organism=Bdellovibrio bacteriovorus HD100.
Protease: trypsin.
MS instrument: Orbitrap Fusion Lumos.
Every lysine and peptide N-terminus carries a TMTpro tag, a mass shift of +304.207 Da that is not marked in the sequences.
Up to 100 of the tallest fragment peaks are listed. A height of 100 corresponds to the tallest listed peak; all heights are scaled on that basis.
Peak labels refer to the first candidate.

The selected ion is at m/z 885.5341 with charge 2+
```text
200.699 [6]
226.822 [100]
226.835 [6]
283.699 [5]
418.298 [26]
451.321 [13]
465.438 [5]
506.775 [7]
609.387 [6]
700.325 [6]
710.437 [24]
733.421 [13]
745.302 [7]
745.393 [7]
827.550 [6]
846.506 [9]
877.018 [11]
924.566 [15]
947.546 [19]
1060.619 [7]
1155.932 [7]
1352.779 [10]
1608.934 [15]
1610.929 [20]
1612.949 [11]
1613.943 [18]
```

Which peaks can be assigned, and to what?
418.30 is b(1) | 451.32 is y(1) | 609.39 is y(3) | 710.44 is y(4) | 733.42 is b(5) | 846.51 is b(6) | 877.02 is prec-17(2+) | 924.57 is y(6) | 947.55 is b(7) | 1060.62 is b(8) | 1352.78 is y(11)

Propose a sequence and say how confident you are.
LGSGNITITGTK
Estimated confidence: 99%

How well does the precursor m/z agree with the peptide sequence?
The theoretical value, m/z 885.5345, yields a relative error of -0.4 ppm.

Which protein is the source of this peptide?
Putative membrane protein (yvqG, Q6MHB4), residues 115 to 126.